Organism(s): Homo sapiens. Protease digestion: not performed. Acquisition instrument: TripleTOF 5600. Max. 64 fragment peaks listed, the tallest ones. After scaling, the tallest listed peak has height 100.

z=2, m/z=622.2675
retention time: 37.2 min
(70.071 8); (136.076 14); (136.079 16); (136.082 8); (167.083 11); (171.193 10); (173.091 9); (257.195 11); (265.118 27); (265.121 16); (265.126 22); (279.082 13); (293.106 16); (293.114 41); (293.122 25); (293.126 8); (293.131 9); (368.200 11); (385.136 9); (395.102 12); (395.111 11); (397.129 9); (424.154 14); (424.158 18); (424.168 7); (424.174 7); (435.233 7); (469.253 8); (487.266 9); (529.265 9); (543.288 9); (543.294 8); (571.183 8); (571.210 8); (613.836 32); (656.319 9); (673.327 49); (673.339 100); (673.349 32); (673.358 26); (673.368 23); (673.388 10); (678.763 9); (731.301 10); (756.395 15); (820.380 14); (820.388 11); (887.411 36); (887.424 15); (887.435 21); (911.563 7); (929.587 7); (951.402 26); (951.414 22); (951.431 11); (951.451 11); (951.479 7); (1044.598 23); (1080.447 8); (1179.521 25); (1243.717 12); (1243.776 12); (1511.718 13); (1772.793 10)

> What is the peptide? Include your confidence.
1. YEMM(+15.99)PNRTW (prob. 99%)

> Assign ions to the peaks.
136.08  imm. Y
265.12  a2
293.11  b2
368.20  int(PNR)
424.15  b3
469.25  int(PNRT)
571.18  b4
656.32  y5-17
673.34  y5
820.38  y6
887.41  y7-64
951.41  y7
1080.45  y8

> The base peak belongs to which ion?
The identity of the m/z 673.339 peak is y5: the last 5 residues (PNRTW), charge 1+.